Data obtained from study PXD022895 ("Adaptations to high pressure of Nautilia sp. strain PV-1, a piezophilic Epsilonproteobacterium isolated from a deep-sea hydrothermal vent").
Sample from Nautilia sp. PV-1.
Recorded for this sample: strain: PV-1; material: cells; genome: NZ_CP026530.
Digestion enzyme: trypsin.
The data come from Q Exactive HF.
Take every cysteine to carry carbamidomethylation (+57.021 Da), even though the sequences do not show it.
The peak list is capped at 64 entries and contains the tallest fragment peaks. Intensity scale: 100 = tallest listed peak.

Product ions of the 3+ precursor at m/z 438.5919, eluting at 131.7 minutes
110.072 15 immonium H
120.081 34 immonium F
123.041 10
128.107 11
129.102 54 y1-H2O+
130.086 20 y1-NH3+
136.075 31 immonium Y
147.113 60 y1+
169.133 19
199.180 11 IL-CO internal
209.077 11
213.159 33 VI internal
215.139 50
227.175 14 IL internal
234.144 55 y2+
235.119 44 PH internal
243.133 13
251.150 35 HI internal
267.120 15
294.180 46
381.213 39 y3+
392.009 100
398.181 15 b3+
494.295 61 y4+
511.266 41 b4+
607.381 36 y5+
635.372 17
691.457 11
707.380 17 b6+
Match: YPHIPVILFSK
Estimated probability: 0.99
Mods: none
Chemical formula: C66H100N14O14
Calculated mass: 1312.7543 Da
Intensity explained: 67%
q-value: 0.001
Neutral mass: 1312.754 Da
Residues whose order the peaks leave open: Y1-H3, P5-V6